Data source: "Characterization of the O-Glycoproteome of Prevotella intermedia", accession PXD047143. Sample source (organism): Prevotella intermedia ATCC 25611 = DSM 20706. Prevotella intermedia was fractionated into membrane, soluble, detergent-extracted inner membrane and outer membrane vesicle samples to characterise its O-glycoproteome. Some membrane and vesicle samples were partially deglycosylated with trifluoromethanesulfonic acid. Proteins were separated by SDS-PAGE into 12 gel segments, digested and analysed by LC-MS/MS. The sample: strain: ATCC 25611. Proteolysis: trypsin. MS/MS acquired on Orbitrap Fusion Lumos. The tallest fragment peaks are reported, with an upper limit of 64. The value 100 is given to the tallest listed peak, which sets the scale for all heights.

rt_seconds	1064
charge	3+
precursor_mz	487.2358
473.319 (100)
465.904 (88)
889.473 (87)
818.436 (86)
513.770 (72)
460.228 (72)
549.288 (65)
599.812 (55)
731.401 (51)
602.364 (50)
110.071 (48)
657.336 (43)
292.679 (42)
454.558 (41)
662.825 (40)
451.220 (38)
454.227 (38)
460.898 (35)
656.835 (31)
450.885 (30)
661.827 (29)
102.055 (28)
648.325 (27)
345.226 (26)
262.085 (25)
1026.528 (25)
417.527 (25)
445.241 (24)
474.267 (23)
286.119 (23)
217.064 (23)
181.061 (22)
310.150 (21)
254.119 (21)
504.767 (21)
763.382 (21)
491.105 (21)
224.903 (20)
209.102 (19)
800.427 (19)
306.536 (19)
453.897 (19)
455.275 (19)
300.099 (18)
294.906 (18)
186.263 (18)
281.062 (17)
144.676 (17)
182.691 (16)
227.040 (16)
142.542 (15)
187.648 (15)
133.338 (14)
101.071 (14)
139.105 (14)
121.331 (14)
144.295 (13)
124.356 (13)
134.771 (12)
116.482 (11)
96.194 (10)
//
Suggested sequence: M(+15.99)NTAHASEEGIRK (99%)
Monoisotopic mass: 1458.6885 Da
Mass error: -2.0 ppm
Intensity explained: 55%
Cleavages seen: 9 of 12
Residues whose order the peaks leave open: G10-K13
Marked peaks:
- immonium E, 102.055
- immonium H, 110.071
- int(AH), 209.102
- b2, 262.085
- b5^2+, 286.119
- y5-H2O^2+, 292.679
- int(TAH), 310.150
- y8^2+, 445.241
- precursor-CH4SO^3+, 465.904
- y4, 473.319
- y9-H2O^2+, 504.767
- y9^2+, 513.770
- y10^2+, 549.288
- y11^2+, 599.812
- y5, 602.364
- y12-NH3^2+, 648.325
- y12^2+, 656.835
- y12^2+ isotope, 657.336
- y6, 731.401
- y7-H2O, 800.427
- y7, 818.436
- y8, 889.473
- y9, 1026.528